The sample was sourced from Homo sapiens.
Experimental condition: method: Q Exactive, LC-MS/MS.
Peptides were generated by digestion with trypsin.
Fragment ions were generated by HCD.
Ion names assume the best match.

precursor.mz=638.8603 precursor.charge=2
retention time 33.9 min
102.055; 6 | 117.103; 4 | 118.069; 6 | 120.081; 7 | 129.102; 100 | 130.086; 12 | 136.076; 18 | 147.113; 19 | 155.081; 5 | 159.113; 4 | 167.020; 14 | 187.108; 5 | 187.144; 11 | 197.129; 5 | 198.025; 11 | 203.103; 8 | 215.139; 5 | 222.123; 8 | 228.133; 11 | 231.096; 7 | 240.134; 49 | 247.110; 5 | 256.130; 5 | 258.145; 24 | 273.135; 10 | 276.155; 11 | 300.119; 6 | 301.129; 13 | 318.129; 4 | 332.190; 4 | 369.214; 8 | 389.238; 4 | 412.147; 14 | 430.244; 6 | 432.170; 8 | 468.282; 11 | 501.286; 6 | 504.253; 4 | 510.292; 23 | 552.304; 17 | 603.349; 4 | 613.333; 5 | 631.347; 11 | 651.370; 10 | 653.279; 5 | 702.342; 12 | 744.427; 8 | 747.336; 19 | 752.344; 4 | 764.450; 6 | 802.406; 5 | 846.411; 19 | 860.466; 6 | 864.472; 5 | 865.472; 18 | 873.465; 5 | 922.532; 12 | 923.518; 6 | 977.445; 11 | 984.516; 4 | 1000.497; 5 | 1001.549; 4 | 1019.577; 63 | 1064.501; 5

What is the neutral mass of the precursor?
It is 1275.706 Da, since (m/z − 1.00728) × 2 gives that value.

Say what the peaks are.
E immonium: 102.055
y1-H2O: 129.102
y1-NH3: 130.086
Y immonium: 136.076
y1: 147.113
b2-H2O: 240.134
int PGT: 256.130
b2: 258.145
y2: 276.155
int PGTL: 369.214
y3: 389.238
int PGTLV: 468.282
b9(2+): 501.286
y9(2+): 510.292
y4: 552.304
int PGTLVY: 631.347
y5: 651.370
y6: 764.450
y8: 922.532
y9: 1019.577

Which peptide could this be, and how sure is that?
KEPGTLVYIEK (0.99)

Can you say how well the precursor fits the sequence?
The m/z calculates to 638.8610, so the error is -1.1 ppm.

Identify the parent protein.
Sickle tail protein homolog (KIAA1217, Q5T5P2), residues 513 to 523.

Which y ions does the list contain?
y1, y2, y3, y4, y5, y6, y8 and y9.

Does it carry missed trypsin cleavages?
1: after K1.